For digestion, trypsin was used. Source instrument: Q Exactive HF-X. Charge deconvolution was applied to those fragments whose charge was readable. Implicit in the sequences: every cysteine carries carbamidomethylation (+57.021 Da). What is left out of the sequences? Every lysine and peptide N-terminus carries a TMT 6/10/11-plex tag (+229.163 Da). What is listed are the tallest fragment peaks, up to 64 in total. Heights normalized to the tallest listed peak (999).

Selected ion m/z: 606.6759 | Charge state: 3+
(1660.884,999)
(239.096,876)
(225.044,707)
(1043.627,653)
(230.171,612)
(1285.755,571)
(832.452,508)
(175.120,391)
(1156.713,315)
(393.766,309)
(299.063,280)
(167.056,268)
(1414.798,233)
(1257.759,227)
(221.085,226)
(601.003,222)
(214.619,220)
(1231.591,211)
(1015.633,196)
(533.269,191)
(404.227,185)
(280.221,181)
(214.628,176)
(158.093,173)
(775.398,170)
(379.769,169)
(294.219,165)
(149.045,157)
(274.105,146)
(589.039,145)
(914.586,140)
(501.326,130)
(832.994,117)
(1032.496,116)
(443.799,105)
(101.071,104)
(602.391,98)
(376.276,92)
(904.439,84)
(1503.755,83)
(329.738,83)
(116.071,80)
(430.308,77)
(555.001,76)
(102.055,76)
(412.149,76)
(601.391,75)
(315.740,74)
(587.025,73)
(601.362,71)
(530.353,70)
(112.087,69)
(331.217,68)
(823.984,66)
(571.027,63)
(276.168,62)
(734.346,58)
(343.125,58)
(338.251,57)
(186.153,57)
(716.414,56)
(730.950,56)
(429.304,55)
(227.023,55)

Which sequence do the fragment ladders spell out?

For the precursor at m/z 606.6759 in charge state 3+, the neutral mass is 1817.006 Da.

Here is the y series, read from the C-terminus and starting from water plus a proton (19.018):
y1 175.120: +156.102 = R
y2 276.168: +101.048 = T
y3 404.227: +128.059 = Q
y4 533.269: +129.042 = E
y6 775.398: +242.129 = a gap, perhaps E + L/I
y7 904.439: +129.041 = E
y8 1032.496: +128.057 = Q
y10 1231.591: +199.095 = a gap, perhaps A + Q
Between the last y ion and the whole peptide (MH+): 586.42 = K(+229.16) with the terminal +229.16

From the N-terminus, the b series, with one proton (1.007) as its origin:
b? 914.586: +913.579 = an unresolved gap
b? 1043.627: +129.041 = E
b? 1156.713: +113.086 = L/I
b? 1285.755: +129.042 = E
b? 1414.798: +129.043 = E
Gap between the last b ion and the whole peptide (MH+, less water): 385.20 = an unresolved gap

Together the steps give K{199.095}QELEEQTR, with each open stretch written as its mass. L stands for leucine or isoleucine, which have the same mass.

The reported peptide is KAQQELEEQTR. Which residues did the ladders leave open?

AQ accounts for the 199.095 gap (calc. 199.096).
The peptide's calculated mass is 1817.005 Da.

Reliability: 99%
Peaks accounted for:
* 101.07 = imm. Q
* 102.06 = imm. E
* 112.09 = imm. R-NH3
* 158.09 = y1-NH3
* 175.12 = y1
* 230.17 = whole tag
* 276.17 = y2
* 294.22 = b1^2+
* 329.74 = b2^2+
* 393.77 = b3^2+
* 404.23 = y3
* 533.27 = y4
* 601.00 = prec-NH3^3+
* 775.40 = y6
* 904.44 = y7
* 914.59 = b4
* 1015.63 = a5
* 1032.50 = y8
* 1043.63 = b5
* 1156.71 = b6
* 1231.59 = y10
* 1257.76 = a7
* 1285.76 = b7
* 1414.80 = b8